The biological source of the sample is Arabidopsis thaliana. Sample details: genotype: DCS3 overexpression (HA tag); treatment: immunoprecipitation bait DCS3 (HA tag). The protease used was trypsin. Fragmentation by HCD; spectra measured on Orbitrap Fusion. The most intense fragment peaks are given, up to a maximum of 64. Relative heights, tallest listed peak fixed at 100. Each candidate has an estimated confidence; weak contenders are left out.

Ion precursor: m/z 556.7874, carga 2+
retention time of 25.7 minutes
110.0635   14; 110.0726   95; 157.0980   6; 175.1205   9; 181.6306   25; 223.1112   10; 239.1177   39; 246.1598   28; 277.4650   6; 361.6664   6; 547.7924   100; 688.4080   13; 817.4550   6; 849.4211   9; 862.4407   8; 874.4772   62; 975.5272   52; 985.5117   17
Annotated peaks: 110.0726 -> immonium H, 175.1205 -> y1, 239.1177 -> b2, 246.1598 -> y2, 547.7924 -> precursor-H2O^2, 688.4080 -> y6, 817.4550 -> y7, 849.4211 -> b8-H2O, 874.4772 -> y8, 975.5272 -> y9
Shortlist:
1) HTGESILEAR: near certain, 99%
Molecular formula: C46H77N15O17
Mass error: -1.7 ppm
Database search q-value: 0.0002
Order taken from the database: S5-E8